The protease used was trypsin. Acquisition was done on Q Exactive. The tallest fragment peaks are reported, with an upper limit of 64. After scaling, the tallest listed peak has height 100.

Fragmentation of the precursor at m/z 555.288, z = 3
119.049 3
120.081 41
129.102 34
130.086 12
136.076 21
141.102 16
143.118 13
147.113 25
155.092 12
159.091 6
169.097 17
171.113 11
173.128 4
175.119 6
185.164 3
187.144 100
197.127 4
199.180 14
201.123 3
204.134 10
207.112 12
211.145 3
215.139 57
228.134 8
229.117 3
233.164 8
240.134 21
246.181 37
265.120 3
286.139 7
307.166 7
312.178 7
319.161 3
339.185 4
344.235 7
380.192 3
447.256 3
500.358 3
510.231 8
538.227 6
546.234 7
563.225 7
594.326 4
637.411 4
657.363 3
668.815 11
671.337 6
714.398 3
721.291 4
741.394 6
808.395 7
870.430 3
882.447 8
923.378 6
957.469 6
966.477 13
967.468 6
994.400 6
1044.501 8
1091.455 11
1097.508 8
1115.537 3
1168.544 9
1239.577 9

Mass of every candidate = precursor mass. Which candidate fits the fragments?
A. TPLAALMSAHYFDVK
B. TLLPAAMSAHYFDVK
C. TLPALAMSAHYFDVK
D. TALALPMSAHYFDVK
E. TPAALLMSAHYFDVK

B, which is TLLPAAMSAHYFDVK. b and y ions with a match: 6 for A, 10 for B, 8 for C, 6 for D and 6 for E.

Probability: 99%
Ions assigned: 147.113: y1, 246.181: y2, 671.337: y5, 808.395: y6, 966.477: y8, 1097.508: y9, 1168.544: y10, 1239.577: y11, 668.815: y12²⁺, 215.139: b2, 129.102: y1-H2O, 130.086: y1-NH3, 197.127: b2-H2O, 187.144: a2, 141.102: internal-PA-CO, 169.097: internal-PA, 211.145: internal-LP, 240.134: internal-PAA, 563.225: internal-HYFD, 120.081: F immonium, 136.076: Y immonium